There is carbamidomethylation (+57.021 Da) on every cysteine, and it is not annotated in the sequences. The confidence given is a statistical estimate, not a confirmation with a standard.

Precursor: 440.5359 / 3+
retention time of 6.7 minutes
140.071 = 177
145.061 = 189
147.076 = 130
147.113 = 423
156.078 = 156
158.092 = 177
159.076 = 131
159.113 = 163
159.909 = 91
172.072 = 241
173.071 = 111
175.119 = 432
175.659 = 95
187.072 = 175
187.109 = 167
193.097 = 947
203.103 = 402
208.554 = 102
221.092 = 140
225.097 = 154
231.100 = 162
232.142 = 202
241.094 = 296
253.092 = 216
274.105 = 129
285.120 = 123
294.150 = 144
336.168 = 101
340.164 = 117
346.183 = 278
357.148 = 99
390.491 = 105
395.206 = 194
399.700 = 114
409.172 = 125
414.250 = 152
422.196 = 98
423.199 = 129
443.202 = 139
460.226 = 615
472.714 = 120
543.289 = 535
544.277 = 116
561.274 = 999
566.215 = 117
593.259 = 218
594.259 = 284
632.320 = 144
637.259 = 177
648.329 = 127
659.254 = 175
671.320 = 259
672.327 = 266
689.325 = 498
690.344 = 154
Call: NGSVSGEGATNNGR
Match confidence: 99%
Elemental formula: C49H82N20O23
Monoisotopic mass: 1318.5862 Da
Mass error: -0.2 ppm
Explained intensity: 38%
Bonds covered: 8 of 13
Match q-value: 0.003
Assignments:
y1: 175.119
y2: 232.142
y3: 346.183
y4: 460.226
y5: 561.274
y6: 632.320
y7: 689.325
b2: 172.072
y1-NH3: 158.092
y4-NH3: 443.202
y7-H2O: 671.320
y7-H2O++: 336.168
y10-H2O++: 472.714
b3-H2O: 241.094
b4-H2O: 340.164
internal SGE: 274.105

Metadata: For digestion, trypsin was used. Fragmentation was carried out by HCD, with Orbitrap Exploris 240 as the instrument.